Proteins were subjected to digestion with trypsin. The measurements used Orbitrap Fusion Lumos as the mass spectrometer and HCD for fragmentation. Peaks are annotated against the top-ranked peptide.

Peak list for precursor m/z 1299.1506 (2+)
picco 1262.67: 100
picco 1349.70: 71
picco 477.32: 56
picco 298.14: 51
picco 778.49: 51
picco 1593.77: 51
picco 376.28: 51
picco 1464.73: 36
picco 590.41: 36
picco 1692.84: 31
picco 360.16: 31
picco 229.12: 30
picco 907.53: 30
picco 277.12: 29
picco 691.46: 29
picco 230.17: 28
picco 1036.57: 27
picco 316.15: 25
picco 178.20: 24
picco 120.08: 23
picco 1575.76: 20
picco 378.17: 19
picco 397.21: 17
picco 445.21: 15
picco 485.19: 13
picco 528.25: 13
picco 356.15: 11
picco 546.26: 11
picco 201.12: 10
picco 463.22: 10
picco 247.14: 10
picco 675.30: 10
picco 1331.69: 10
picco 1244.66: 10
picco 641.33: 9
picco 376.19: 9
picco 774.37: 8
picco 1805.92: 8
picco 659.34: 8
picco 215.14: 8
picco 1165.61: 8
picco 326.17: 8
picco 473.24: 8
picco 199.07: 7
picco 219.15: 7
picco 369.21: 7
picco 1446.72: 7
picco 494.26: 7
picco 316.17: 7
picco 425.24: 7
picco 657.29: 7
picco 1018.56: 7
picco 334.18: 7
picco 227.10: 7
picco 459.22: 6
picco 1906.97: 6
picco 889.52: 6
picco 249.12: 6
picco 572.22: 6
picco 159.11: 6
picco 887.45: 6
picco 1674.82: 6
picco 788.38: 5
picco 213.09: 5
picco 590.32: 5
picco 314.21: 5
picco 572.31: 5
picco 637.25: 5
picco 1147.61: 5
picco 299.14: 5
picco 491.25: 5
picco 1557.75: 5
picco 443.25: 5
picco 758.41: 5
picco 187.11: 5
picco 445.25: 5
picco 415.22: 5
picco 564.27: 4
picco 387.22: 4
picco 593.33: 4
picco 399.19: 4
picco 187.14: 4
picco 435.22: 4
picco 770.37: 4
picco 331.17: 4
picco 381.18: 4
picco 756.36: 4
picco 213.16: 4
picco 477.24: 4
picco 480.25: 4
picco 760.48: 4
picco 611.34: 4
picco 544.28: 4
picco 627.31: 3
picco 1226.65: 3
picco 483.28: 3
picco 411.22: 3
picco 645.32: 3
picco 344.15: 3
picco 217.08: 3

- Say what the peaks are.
  y1+ +K[TMT6plex]	376.28
y2+ +T	477.32
y3+ +L	590.41
y4+ +T	691.46
y5+ +S	778.49
y6+ +E	907.53
y7+ +E	1036.57
y8+ +E	1165.61
y9+ +P	1262.67
y10+ +S	1349.70
y11+ +D	1464.73
y12+ +E	1593.77
y13+ +V	1692.84
y14+ +L	1805.92
y15+ +T	1906.97
b2+ +VE	229.12
b3+ +S	316.15
b4+ +V	415.22
y5-H2O+	760.48
y6-H2O+	889.52
y7-H2O+	1018.56
y8-H2O+	1147.61
y9-H2O+	1244.66
y10-H2O+	1331.69
y11-H2O+	1446.72
y12-H2O+	1575.76
y12-H2O++	788.38
y13-H2O+	1674.82
b3-H2O+	298.14
b4-H2O+	397.21
b5-H2O+	544.28
b7-H2O+	774.37
b8-H2O+	887.45
a2+	201.12
a4+	387.22
int. SV-CO	159.11
int. SV	187.11
int. TL-CO	187.14
int. ES-H2O	199.07
int. LV	213.16
int. TL	215.14
int. ES	217.08
int. VF-CO	219.15
int. PE	227.10
int. VF	247.14
int. FE-CO	249.12
int. FE	277.12
int. TLV	314.21
int. SVF-H2O	316.17
int. SVF	334.18
int. VED	344.15
int. PEE	356.15
int. FET-H2O	360.16
int. VFE	376.19
int. FET	378.17
int. ETLV	443.25
int. ESVF	463.22
int. VFET	477.24
int. PEEE	485.19
int. FETL	491.25
int. PEEES	572.22
F immonium	120.08
tag ion	230.17

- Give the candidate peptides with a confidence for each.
  VESVFETLVEDSPEEESTLTK[TMT6plex], 99%

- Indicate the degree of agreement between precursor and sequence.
  The expected m/z is 1299.1496, making the error +0.8 ppm.